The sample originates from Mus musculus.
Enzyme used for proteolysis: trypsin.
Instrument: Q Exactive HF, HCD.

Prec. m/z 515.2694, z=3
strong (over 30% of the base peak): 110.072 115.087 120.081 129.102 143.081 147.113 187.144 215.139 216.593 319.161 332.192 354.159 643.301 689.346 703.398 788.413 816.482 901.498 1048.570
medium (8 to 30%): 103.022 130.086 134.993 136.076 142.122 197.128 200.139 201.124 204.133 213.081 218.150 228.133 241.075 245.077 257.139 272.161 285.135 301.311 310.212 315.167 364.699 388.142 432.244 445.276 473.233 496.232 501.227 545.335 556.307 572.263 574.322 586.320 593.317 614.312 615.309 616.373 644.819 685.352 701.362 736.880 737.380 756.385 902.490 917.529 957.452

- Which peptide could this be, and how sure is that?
  AALCHFIVDELNAK (0.99)

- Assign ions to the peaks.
  a2 (115.09), y6 (689.35), b2 (143.08), y7 (788.41), int LCH (354.16), b6 (643.30), immonium H (110.07), immonium F (120.08), y8 (901.50), y1 (147.11), y9 (1048.57), y3 (332.19), y1-H2O (129.10), y5 (574.32), y4 (445.28), int LCHF (501.23), int CH (241.08), b7 (756.39), y10^2 (593.32), y2 (218.15), int HF (285.14), y2-H2O (200.14), int CHF (388.14), y1-NH3 (130.09), y12^2 (701.36), a6 (615.31), b5 (496.23), int DE (245.08), y2-NH3 (201.12), y3-NH3 (315.17), y13^2 isotope (737.38), y11^2 (644.82), int LN (228.13), y13^2 (736.88), y5-H2O (556.31), int CH-CO (213.08), int HF-CO (257.14)
Probably co-isolated: LTLSALLDGK, charge 2, m/z 515.81; its peaks: y2 (204.13), b2 (215.14), y3 (319.16), y4 (432.24), y7 (703.40), y8 (816.48), y9 (917.53)